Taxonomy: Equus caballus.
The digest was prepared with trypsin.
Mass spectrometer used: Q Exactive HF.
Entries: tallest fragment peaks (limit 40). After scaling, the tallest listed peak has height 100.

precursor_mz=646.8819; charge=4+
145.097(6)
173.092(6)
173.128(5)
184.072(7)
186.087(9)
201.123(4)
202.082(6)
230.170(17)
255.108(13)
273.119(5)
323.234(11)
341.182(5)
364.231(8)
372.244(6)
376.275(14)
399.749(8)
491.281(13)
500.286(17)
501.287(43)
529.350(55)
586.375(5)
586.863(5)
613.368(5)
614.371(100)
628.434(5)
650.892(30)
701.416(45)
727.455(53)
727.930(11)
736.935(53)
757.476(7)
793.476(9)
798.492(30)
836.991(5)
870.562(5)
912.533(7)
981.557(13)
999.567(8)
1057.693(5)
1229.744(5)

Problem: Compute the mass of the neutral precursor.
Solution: Computed: 2583.498 Da. Method: (m/z − 1.00728) × 4.

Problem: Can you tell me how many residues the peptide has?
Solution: It contains 21 residues.

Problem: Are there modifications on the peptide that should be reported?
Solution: Yes, the peptide bears a TMT 6/10/11-plex tag on the N-terminus and a TMT 6/10/11-plex tag on K21.

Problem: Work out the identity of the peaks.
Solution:
- b4+, 614.371
- y7++, 529.350
- y12++, 736.935
- b5+, 727.455
- y11++, 701.416
- b3+, 501.287
- b6+, 798.492
- y10++, 650.892
- whole tag, 230.170
- y1+, 376.275
- internal ANS-H2O, 255.108
- b8-H2O+, 981.557
- y12-H2O++, 727.930
- y3++, 323.234
- internal AN, 186.087
- y13++, 793.476
- b8+, 999.567
- internal NS-H2O, 184.072
- y4-NH3+, 757.476
- b7+, 912.533
- internal AT, 173.092
- internal NS, 202.082
- internal AT-CO, 145.097
- b2+, 372.244
- y14++, 836.991
- a4+, 586.375
- internal ANS, 273.119
- internal SL-CO, 173.128
- y3-NH3+, 628.434
- y5-NH3+, 870.562
- y8++, 586.863
- y9+, 1229.744
- y7+, 1057.693
- internal SL, 201.123

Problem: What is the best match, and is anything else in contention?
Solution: [TMT6plex]-AAELIANSLATAGDGLIELRK[TMT6plex]
Confidence in the match: very high, 99%

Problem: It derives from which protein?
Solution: Prohibitin (PHB1, A0A3Q2H5B0), residues 245 to 265.

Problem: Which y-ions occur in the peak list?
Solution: y1, y3, y7, y8, y9, y10, y11, y12, y13 and y14.